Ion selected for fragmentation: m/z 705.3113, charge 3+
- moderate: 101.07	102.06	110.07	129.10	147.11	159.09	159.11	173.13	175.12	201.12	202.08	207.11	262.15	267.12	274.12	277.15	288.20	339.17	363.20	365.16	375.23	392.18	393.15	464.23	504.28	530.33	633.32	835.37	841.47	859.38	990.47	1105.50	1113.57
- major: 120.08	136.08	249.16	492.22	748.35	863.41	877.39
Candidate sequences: {"YIDLDNM(+15.99)QDLEDEEISR": "99%"}
Formula: C87H136N22O37S; Theoretical neutral mass: 2112.9157 Da; Precursor mass error: -1.7 ppm; Bond coverage: 11 of 16; Residues whose order the peaks leave open: Y1-I2, L4-Q8
Assigned peaks: 101.07 = imm. Q | 102.06 = imm. E | 136.08 = imm. Y | 173.13 = int. IS-CO | 175.12 = y1 | 201.12 = int. IS | 249.16 = a2 | 262.15 = y2 | 277.15 = b2 | 375.23 = y3 | 392.18 = b3 | 504.28 = y4 | 633.32 = y5 | 748.35 = y6 | 859.38 = y7-H2O | 877.39 = y7 | 990.47 = y8 | 1105.50 = y9

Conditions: Source organism: Drosophila melanogaster. Enzyme used for proteolysis: trypsin. The instrument in this experiment was Q Exactive; ions were fragmented by HCD.